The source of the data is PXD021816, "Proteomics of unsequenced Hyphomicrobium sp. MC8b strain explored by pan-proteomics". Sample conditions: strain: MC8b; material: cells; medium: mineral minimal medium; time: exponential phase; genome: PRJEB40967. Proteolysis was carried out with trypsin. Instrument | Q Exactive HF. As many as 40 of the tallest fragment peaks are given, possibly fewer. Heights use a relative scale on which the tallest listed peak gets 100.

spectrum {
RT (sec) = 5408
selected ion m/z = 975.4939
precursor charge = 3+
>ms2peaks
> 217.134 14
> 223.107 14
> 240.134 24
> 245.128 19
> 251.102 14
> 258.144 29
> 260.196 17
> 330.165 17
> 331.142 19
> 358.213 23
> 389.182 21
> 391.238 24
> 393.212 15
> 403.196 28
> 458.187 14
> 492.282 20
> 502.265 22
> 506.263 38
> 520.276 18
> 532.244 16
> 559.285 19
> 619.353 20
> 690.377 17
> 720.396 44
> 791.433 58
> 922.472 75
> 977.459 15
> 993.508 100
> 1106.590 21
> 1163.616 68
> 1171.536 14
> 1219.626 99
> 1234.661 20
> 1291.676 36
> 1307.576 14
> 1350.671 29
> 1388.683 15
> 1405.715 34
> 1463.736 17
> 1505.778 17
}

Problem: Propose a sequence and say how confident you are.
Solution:
1. GLSYVGLDGDIGC[+57.0215]IVNGAGLAMATLDMIK, probability 0.99

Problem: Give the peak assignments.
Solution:
260.196  y2
391.238  y3
506.263  y4
619.353  y5
720.396  y6
791.433  y7
922.472  y8
993.508  y9
1106.590  y10
1163.616  y11
1234.661  y12
1291.676  y13
1405.715  y14
258.144  b3
520.276  b5
690.377  b7
977.459  b10
1388.683  y14-NH3
240.134  b3-H2O
403.196  b4-H2O
502.265  b5-H2O
559.285  b6-H2O
492.282  a5
223.107  int SY-CO
251.102  int SY
330.165  int TLD
331.142  int IGC[+57.0215]

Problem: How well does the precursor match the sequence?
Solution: Using the theoretical m/z of 975.4904, one obtains an error of +3.6 ppm.